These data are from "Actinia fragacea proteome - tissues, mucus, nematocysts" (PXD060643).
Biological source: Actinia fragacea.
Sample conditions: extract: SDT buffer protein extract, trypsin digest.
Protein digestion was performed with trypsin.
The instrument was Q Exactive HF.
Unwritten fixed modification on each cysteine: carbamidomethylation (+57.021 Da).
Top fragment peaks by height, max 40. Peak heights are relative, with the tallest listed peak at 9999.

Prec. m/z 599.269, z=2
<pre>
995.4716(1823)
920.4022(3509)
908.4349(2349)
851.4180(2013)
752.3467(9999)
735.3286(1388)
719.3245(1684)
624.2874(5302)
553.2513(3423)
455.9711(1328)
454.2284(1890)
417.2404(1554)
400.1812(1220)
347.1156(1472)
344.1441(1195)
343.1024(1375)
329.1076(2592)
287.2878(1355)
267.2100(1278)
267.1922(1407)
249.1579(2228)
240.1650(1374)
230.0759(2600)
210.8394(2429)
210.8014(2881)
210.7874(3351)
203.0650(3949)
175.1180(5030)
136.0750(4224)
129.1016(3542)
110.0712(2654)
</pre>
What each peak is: [(175.1180, "y1"), (203.0650, "b2"), (329.1076, "b4-H2O"), (347.1156, "b4"), (553.2513, "y4"), (624.2874, "y5"), (752.3467, "y6"), (851.4180, "y7"), (908.4349, "y8"), (995.4716, "y9")]
Top candidate: SDSGVQACFAR (0.99)
Formula: C48H76N16O18S | Calculated mass: 1196.5244 Da | Share of listed intensity explained: 46% | Backbone bonds with an ion: 7 of 10 | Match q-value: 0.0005 | Precursor neutral mass: 1196.523 Da | Specificity: one end was not made by the enzyme | Residues whose order the peaks leave open: S1-D2, C8-A10